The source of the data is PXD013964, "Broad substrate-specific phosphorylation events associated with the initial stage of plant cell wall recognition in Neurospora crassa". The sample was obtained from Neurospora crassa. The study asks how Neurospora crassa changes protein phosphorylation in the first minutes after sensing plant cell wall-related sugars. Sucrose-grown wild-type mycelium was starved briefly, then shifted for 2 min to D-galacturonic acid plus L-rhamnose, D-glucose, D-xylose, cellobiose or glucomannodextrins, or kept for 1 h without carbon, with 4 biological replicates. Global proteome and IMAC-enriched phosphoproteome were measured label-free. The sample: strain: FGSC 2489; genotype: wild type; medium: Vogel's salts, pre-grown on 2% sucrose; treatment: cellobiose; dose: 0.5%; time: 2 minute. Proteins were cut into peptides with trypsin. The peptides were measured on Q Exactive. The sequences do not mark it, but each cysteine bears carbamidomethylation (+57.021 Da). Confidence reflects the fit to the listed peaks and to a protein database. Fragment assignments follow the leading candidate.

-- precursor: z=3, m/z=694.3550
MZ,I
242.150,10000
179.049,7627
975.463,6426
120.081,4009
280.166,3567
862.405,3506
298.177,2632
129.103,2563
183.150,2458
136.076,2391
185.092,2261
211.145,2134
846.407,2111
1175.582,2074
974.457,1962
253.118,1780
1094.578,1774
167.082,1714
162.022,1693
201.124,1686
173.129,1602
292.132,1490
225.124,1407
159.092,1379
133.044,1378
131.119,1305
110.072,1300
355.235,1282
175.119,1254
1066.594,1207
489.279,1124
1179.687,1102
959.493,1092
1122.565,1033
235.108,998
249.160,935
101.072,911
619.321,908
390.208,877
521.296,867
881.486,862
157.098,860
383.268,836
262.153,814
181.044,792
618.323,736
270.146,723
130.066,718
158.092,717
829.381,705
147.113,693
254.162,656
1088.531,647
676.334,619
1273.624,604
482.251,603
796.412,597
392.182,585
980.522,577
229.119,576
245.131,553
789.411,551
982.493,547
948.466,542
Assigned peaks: y1 +R at 175.119 | y2 +S at 262.153 | y3 +Q at 390.208 | y4 +V at 489.279 | y5 +E at 618.323 | y7 +NN at 846.407 | y8 +I at 959.493 | b5 at 619.321 | b7 +QD at 862.405 | b9 +LF at 1122.565 | y1-17 at 158.092 | y7-17 at 829.381 | imm. Q at 101.072 | imm. F at 120.081 | imm. Y at 136.076
Candidates: {"LRDAYQDLFINNEVQSR": "99%"}
Elemental formula: C90H141N27O30 | Mass error: +4.5 ppm | Cleavages seen: 9 of 16 | Protein: KapG protein (NCU06578, Q7S8N6) | Protein positions: 297-313 | Residues whose order the peaks leave open: L1-Y5, Q6-D7, L8-F9